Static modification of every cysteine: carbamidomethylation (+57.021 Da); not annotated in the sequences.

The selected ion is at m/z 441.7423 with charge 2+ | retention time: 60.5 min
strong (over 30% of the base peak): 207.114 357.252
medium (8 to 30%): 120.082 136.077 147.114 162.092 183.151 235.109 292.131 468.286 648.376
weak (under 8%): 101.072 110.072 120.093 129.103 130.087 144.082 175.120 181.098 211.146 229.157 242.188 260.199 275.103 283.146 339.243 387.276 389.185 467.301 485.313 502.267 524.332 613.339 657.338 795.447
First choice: SFYQPLK [secure]
Modifications: none; Monoisotopic mass: 881.4647 Da; Error: +6.0 ppm; Share of listed intensity explained: 90%; Observed mass: 881.470 Da; Cleavage: one end was not made by the enzyme
Fragment matches: [(101.072, "Imm-Q"), (120.082, "Imm-F"), (129.103, "y1-H2O"), (130.087, "y1-NH3"), (136.077, "Imm-Y"), (147.114, "y1"), (183.151, "internal PL-CO"), (207.114, "a2"), (211.146, "internal PL"), (235.109, "b2"), (242.188, "y2-H2O"), (260.199, "y2"), (292.131, "internal YQ"), (339.243, "y3-H2O"), (357.252, "y3"), (389.185, "internal YQP"), (467.301, "y4-H2O"), (468.286, "y4-NH3"), (485.313, "y4"), (502.267, "internal YQPL"), (648.376, "y5"), (795.447, "y6")]

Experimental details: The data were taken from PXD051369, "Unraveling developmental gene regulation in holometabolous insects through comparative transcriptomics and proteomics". The specimen is from Bombyx mori. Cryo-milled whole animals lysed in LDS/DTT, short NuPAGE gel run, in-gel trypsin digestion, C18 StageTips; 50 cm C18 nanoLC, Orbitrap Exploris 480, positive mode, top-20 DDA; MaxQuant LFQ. Conditions of this sample: material: whole animal; time: egg, freshly laid (white); stage: egg. Digestion of the proteins employed trypsin. Note that the data were acquired on Orbitrap Exploris 480 with HCD fragmentation.